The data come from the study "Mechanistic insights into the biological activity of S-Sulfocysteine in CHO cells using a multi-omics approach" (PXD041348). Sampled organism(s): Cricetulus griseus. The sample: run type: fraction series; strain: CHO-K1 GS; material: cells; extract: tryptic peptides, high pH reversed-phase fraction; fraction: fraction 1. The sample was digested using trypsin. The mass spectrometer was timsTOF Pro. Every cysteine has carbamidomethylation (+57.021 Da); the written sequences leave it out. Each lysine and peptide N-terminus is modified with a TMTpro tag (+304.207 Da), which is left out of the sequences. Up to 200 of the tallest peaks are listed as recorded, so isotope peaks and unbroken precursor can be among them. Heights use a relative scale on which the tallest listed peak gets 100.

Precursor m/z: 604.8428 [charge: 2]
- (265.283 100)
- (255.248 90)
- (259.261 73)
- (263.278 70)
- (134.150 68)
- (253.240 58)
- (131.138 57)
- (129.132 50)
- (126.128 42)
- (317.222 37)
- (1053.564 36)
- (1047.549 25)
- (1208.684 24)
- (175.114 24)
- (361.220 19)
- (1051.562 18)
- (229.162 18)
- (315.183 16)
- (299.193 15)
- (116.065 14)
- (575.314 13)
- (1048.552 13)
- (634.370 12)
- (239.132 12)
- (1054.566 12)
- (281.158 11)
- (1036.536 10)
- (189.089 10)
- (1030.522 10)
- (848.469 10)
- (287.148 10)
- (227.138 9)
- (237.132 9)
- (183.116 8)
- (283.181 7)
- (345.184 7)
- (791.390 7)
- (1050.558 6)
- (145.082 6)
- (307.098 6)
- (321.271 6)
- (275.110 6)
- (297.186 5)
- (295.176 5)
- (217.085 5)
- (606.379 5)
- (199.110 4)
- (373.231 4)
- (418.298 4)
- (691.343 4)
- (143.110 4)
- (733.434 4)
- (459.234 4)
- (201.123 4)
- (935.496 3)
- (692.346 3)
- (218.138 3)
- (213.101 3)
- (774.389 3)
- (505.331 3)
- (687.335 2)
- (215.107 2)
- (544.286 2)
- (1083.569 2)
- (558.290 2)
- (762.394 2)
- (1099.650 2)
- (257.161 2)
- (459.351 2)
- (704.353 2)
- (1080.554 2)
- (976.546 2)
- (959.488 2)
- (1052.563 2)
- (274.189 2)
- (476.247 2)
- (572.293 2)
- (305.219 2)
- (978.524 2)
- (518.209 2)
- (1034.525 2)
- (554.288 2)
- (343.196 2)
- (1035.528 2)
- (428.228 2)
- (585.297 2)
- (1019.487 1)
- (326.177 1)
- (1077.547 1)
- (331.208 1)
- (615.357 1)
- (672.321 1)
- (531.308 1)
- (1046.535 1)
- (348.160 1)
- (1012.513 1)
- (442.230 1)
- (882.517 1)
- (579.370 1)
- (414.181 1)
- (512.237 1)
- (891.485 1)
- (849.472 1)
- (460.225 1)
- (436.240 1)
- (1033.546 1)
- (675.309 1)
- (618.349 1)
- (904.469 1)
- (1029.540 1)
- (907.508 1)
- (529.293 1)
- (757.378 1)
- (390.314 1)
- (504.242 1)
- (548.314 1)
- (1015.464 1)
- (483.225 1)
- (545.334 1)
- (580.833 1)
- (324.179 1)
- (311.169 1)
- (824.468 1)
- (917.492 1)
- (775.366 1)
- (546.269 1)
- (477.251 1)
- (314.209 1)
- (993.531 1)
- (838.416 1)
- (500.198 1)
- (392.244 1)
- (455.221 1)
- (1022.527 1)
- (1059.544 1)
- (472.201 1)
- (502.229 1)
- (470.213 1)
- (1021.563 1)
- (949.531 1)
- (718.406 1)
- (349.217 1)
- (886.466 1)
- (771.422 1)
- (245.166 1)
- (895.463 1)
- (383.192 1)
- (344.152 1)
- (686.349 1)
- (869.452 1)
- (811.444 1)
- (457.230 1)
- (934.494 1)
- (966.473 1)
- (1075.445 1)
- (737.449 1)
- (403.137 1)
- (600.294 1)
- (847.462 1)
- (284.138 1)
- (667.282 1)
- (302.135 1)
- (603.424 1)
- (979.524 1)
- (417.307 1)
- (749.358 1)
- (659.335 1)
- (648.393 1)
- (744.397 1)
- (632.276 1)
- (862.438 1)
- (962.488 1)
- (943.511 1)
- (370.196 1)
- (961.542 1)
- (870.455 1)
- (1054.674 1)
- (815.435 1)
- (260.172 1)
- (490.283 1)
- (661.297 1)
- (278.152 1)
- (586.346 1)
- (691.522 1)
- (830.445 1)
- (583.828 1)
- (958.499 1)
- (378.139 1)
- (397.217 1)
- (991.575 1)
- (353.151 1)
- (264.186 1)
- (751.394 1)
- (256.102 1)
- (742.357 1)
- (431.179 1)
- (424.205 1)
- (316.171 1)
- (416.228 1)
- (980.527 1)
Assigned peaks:
m/z 134.15: reporter ion
m/z 131.14: reporter ion
m/z 129.13: reporter ion
m/z 126.13: reporter ion
m/z 1208.68: precursor+
m/z 361.22: y_3+
m/z 575.31: y_5+
m/z 634.37: b_3+
m/z 848.47: b_5+
m/z 791.39: y_7+
m/z 418.30: b_1+
m/z 733.43: b_4+
m/z 935.50: b_6+
m/z 505.33: b_2+
m/z 687.34: y_6-NH3+
m/z 558.29: y_5-NH3+
m/z 257.16: y_2-NH3+
m/z 704.35: y_6+
m/z 274.19: y_2+
m/z 476.25: y_4+
m/z 849.47: b_5+ iso1
m/z 907.51: a_6+
m/z 917.49: b_6-H2O+
m/z 477.25: y_4+ iso1
m/z 686.35: y_6-H2O+
Hits:
* LSEVDSVR	80%
* other	20%
Measured neutral mass: 1207.671 Da